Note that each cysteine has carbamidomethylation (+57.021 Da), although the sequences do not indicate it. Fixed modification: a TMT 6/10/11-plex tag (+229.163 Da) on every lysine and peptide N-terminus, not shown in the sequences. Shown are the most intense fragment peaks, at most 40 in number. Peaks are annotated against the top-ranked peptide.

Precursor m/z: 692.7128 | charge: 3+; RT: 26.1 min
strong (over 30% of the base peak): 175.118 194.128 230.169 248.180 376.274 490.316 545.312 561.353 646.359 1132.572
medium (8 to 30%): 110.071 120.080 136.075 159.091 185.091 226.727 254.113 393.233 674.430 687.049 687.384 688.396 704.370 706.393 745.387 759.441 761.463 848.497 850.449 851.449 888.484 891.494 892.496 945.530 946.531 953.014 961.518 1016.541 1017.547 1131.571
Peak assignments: 376.274 (y1 +K); 490.316 (y2 +N); 561.353 (y3 +A); 674.430 (y4 +L); 761.463 (y5 +S); 848.497 (y6 +S); 545.312 (b3 +TVD); 646.359 (b4 +T); 759.441 (b5 +L); 888.484 (b6 +E); 1016.541 (b8 +GA); 1131.571 (b9 +D); 230.169 (tag ion); 1017.547 (b8 isotope); 1132.572 (b9 isotope)
Rank 1: TVDTLEGADPSSLANK
Match confidence: very strong
Chemical formula: C83[13C]8H152N20[15N]2O32
Error: +0.7 ppm
Matched intensity: 48%
Backbone bonds with an ion: 12 of 15
Measured neutral mass: 2075.117 Da

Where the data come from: The material is from Arabidopsis thaliana. Conditions of this sample: material: whole seedlings. The enzyme used for digestion was trypsin. MS2 spectra: HCD, acquired on Q Exactive.